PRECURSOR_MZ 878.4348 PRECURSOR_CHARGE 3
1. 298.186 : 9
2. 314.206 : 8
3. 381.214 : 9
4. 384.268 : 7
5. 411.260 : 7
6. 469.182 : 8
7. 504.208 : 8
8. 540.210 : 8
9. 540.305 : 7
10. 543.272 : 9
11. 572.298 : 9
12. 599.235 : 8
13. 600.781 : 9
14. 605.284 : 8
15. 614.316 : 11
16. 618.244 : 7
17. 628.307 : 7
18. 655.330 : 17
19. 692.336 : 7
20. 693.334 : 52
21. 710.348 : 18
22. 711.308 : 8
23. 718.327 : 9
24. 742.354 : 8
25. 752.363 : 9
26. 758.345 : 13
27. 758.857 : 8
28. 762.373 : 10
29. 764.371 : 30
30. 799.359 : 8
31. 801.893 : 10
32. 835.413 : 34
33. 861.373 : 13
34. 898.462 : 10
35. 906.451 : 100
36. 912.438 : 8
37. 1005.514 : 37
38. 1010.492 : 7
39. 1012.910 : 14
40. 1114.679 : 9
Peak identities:
mz,ion
693.334,y6
764.371,y7
835.413,y8
906.451,y9
1005.514,y10
411.260,b4
540.305,b5
655.330,b6
898.462,b8
758.345,b13^2
314.206,int SLL
Hits:
  PSLLEDDKEMLEDLVAAAFNDAAR (probable, 90%)
Calculated mass: 2632.2690 Da; Precursor error: +5.1 ppm; Order not shown by the fragments: P1-L4, D7-K8, E9-D13, F19-R24

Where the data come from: The enzyme used for digestion was trypsin.